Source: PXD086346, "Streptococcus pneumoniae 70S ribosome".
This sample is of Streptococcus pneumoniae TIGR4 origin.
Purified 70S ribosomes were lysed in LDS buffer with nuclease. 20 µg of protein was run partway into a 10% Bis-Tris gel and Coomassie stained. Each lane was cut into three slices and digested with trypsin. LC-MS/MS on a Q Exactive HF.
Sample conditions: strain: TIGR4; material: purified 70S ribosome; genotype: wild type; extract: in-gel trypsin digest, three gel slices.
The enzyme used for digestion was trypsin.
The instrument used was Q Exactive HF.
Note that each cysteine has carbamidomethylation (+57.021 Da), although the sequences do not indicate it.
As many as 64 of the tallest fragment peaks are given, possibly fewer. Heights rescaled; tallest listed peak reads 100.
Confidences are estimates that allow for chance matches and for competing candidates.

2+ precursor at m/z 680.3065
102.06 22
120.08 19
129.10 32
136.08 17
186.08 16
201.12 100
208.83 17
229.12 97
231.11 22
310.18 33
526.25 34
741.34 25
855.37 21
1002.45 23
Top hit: VEEFNSQSEYK, almost certain
Modifications: none
Theoretical neutral mass: 1358.5990 Da
Cleavages seen: 6 of 10
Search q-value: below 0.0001
Organism: Streptococcus pneumoniae
Precursor neutral mass: 1358.598 Da
Fragment matches:
ion	m/z
a2	201.12
b2	229.12
y4	526.25
y2	310.18
y1-H2O	129.10
y6	741.34
y8	1002.45
immonium E	102.06
y7	855.37
immonium F	120.08
immonium Y	136.08